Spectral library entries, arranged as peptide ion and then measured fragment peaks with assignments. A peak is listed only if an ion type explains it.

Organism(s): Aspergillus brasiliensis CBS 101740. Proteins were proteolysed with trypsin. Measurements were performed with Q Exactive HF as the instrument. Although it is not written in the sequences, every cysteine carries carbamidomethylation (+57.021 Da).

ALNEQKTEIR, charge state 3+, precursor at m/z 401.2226
84.081,30 immonium K-17
86.097,100 immonium L/I
87.056,10 immonium N
102.056,8 immonium E
112.088,9 immonium R-17
157.134,52 a2
175.119,45 y1
185.128,9 b2
288.202,23 y2
378.722,9 y6-18(2+)
417.238,8 y3
443.241,11 y7-18(2+)
500.756,11 y8-17(2+)
509.273,13 y8(2+)
518.295,36 y4
646.386,19 y5
774.449,10 y6
How sure: confident, 99%

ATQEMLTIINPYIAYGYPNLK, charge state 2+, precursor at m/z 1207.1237
212.102,14 NP internal
258.108,14 QE internal
325.184,9 INP internal
389.149,16 QEM internal
430.193,38 b4
471.291,100 y4
543.222,9 b5-18
561.238,14 b5
634.353,14 y5
656.304,12 b6-18
674.307,21 b6
691.379,45 y6
757.359,46 b7-18
758.352,15 b7-17
775.366,13 b7
854.437,30 y7
870.445,20 b8-18
925.474,50 y8
1298.672,81 y11
1412.723,52 y12
1525.798,58 y13
1638.869,22 y14
1739.917,26 y15
1853.053,13 y16
How sure: confident, 99%

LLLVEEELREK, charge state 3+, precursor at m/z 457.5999
129.102,61 y1-18
147.112,55 y1
199.181,100 a2
227.175,45 b2
466.739,16 y7(2+)
516.269,23 y8(2+)
572.813,24 y9(2+)
803.420,35 y6
932.462,85 y7
1031.543,21 y8
How sure: confident, 99%

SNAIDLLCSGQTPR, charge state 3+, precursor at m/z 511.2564
133.043,43 immonium C(cam)
175.119,61 y1
202.082,44 b2
272.172,21 y2
273.120,32 b3
501.224,18 b5
541.269,18 y5-17
558.297,40 y5
645.331,100 y6
805.358,73 y7
How sure: confident, 99%